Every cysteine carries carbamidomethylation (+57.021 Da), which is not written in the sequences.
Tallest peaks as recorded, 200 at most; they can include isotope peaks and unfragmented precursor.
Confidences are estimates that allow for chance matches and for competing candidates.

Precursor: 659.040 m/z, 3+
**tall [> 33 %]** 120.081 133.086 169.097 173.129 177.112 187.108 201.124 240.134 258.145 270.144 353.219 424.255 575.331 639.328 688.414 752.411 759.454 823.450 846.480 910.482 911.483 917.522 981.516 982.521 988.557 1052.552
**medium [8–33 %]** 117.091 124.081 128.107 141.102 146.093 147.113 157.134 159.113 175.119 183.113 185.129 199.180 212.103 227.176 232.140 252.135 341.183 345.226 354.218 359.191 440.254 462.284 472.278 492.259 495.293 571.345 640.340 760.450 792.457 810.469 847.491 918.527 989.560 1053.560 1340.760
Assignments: y1 +R (175.119) | y2 +G (232.140) | y3 +I (345.226) | y4 +M(+15.99) (492.259) | y5 +F (639.328) | y6 +L (752.411) | y7 +A (823.450) | y8 +S (910.482) | y9 +A (981.516) | y10 +A (1052.552) | b2 +VT (201.124) | b6 (571.345) | b9 +PAA (810.469) | y5-CH4SO (575.331) | y6-CH4SO (688.414) | y7-CH4SO (759.454) | y8-CH4SO (846.480) | y9-CH4SO (917.522) | y10-CH4SO (988.557) | y14-CH4SO (1340.760) | b2-H2O (183.113) | b3-H2O (270.144) | b5-H2O (440.254) | b9-H2O (792.457) | a2 (173.129) | PA-CO internal (141.102) | AI-CO internal (157.134) | SV-CO internal (159.113) | PA internal (169.097) | AI internal (185.129) | SV internal (187.108) | PAA internal (240.134) | SVA internal (258.145) | AIPA internal (353.219) | TSVA internal (359.191) | PAALA internal (424.255) | PAALAA internal (495.293) | imm. F (120.081) | y8-CH4SO isotope (847.491) | y8 isotope (911.483) | y9-CH4SO isotope (918.527) | y9 isotope (982.521) | y10-CH4SO isotope (989.560) | y10 isotope (1053.560)
Proposed peptides:
- VTSVAIPAALAASALFM(+15.99)IGR - very high, 98%
Calculated monoisotopic mass: 1974.0972 Da; Explained intensity: 84%; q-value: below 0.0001; Protein: Uncharacterized protein (LOC101248782, A0A3Q7H2V7); Location: 36-55; Precursor neutral mass: 1974.098 Da; Stretches of unproven order: V1-T2, S3-I6, P7-A9

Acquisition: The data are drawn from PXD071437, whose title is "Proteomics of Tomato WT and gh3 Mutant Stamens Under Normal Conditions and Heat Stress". The analysed material came from Solanum lycopersicum. Sample conditions: strain: Micro-Tom; material: stamens from 10 mm floral buds. Enzyme: trypsin. Instrument = Q Exactive.